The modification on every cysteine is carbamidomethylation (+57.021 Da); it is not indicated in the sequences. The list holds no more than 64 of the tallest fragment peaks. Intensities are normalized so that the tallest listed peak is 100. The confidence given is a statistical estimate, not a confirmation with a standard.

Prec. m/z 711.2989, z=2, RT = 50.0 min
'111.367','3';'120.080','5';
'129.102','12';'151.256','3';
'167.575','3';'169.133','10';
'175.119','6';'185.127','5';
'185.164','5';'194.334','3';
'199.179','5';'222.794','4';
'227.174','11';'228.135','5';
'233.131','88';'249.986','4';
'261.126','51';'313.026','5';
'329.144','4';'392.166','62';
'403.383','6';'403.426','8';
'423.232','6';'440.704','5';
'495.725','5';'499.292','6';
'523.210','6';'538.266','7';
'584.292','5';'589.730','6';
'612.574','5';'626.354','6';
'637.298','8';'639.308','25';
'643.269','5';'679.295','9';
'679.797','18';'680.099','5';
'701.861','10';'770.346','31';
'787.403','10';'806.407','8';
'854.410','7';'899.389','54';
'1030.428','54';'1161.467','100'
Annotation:
ion	m/z
y1	175.12
y3	423.23
y4	538.27
y5	639.31
y6	770.35
y7	899.39
y8	1030.43
y9	1161.47
b2	261.13
b3	392.17
b4	523.21
a2	233.13
p-CH4SO^2	679.30
imm F	120.08
Putative peptide: M[Oxidation]IMMEMTDFTR - confident, 99%
Modified residues: oxidation on M1
Chemical formula: C58H96N14O19S4
Calculated mass: 1420.5859 Da
Precursor mass error: -1.9 ppm
Matched intensity: 71%
Bond coverage: 8 of 10
Precursor neutral mass: 1420.583 Da
Stretches of unproven order: M1-I2, F9-T10

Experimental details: Biological source: Homo sapiens. Fragmentation technique: HCD.